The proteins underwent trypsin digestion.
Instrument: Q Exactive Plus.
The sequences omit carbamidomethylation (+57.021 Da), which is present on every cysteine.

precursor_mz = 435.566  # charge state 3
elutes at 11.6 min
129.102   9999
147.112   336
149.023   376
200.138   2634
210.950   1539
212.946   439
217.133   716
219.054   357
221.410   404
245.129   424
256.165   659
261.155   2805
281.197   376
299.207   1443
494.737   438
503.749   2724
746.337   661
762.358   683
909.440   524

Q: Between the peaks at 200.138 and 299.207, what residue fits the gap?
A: Measured gap 99.069 versus residue mass 99.068: a match to valine (V).

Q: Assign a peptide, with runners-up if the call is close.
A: AKVPFKEEDNK - very strong

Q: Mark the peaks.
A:
- 129.102: y1-H2O
- 261.155: y2
- 503.749: y8(2+)
- 200.138: b2
- 299.207: b3
- 217.133: internal PF-CO
- 762.358: y6
- 746.337: internal PFKEED
- 909.440: y7
- 494.737: y8-H2O(2+)
- 245.129: internal PF
- 281.197: b3-H2O
- 147.112: y1

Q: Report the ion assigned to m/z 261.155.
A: mz=261.155; ion=y2; description=the last 2 residues (NK), charge 1+